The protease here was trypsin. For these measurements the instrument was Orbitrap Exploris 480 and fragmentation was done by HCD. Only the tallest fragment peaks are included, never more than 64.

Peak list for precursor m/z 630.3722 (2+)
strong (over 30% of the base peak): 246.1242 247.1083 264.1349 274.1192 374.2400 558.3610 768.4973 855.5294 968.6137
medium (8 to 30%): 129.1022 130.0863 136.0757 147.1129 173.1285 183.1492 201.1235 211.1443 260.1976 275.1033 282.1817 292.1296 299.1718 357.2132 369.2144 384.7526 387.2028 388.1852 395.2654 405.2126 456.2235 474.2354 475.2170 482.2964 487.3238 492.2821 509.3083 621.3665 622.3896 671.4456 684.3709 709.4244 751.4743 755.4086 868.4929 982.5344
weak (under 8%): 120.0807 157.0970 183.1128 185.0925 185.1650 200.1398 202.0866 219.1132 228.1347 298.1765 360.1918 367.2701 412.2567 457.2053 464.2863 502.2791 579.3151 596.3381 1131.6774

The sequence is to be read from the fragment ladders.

Charge 2+ and m/z 630.3722 put the neutral mass of the precursor at 1258.730 Da.

The y series goes from the C-terminus, and its starting value is water plus a proton (19.018):
y1 147.1129: +128.0951 = K
y2 260.1976: +113.0847 = L/I
y3 374.2400: +114.0424 = N
y4 487.3238: +113.0838 = L/I
y5 558.3610: +71.0372 = A
y6 671.4456: +113.0846 = L/I
y7 768.4973: +97.0517 = P
y8 855.5294: +87.0321 = S
y9 968.6137: +113.0843 = L/I
y10 1131.6774: +163.0637 = Y
Gap between the last y ion and the whole peptide (MH+): 128.06 = Q

We read the b series from the N-terminus, starting from a proton (1.007):
b2 292.1296: +291.1223 = possibly Q + Y (order not shown)
b3 405.2126: +113.0830 = L/I

Match: QYLSPLALNLK, calculated mass 1258.729 Da. The steps do not tell L from I, so the letters chosen there are not shown by the ladders.

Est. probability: 99%
Ions assigned:
- y7, 768.4973
- y8, 855.5294
- a2, 264.1349
- y5, 558.3610
- y9, 968.6137
- b2-H2O, 274.1192
- y3, 374.2400
- b2, 292.1296
- parent-H2O^2, 621.3665
- y4, 487.3238
- y7^2, 384.7526
- imm Y, 136.0757
- y6, 671.4456
- b7-H2O, 755.4086
- b3, 405.2126
- y1, 147.1129
- internal PLA, 282.1817
- b3-H2O, 387.2028
- internal PLALN, 509.3083
- b3-NH3, 388.1852
- internal LS, 201.1235
- b4-NH3, 475.2170
- y1-H2O, 129.1022
- b4-H2O, 474.2354
- b9-H2O, 982.5344
- internal PL-CO, 183.1492
- y2, 260.1976
- internal SPLA, 369.2144
- b8-H2O, 868.4929
- internal PLALNL, 622.3896
- internal LS-CO, 173.1285
- b2-NH3, 275.1033
- internal PL, 211.1443
- y3-NH3, 357.2132
- internal ALN, 299.1718
- y7-NH3, 751.4743
- y1-NH3, 130.0863
- internal PLAL, 395.2654
- b6-H2O, 684.3709
- internal LN, 228.1347
- internal LSP, 298.1765
- internal LN-CO, 200.1398
- y10, 1131.6774
- internal LS-H2O, 183.1128
- internal LALN, 412.2567
- internal SP-CO, 157.0970
- internal SP, 185.0925